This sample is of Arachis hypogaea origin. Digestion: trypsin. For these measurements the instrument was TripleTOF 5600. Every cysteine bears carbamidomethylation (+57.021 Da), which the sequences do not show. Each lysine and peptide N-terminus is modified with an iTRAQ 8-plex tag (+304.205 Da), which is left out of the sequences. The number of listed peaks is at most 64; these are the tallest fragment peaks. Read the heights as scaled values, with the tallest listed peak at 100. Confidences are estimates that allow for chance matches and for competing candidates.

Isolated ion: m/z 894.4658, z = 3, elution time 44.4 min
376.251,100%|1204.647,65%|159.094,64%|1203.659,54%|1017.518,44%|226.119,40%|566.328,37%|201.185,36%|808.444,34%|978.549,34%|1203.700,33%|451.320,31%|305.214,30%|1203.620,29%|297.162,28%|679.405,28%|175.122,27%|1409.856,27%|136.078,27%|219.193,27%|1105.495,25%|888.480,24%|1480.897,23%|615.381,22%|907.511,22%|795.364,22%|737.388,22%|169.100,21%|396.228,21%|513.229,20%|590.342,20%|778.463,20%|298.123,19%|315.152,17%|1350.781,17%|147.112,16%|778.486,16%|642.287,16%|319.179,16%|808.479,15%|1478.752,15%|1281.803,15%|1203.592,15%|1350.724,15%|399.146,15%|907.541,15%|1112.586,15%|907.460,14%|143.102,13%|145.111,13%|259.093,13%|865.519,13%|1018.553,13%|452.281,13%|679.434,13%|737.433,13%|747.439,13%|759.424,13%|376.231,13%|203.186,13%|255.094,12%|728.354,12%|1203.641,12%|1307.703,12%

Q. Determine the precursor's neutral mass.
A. It comes to 2680.376 Da, via (m/z − 1.00728) × 3.

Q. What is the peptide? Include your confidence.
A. APAASGEEWQFPQAVAFSASGIR - 99%

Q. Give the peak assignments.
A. y_1 at 175.12, y_7 at 737.39, y_8 at 808.44, y_9 at 907.51, y_10 at 978.55, y_12 at 1203.64, y_13 at 1350.72, y_14 at 1478.75, b_1 at 376.25, b_4 at 615.38, b_6 at 759.42, b_7 at 888.48, b_8 at 1017.52, b_9 at 1203.59, internal-PQAV at 396.23, internal-PAASGE at 513.23, W immonium at 159.09, intact tag at 305.21

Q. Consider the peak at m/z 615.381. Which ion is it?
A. The peak at m/z 615.381 is the ion b_4, which here means the first 4 residues (APAA), charge 1+.

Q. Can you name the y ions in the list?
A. y1, y7, y8, y9, y10, y12, y13 and y14.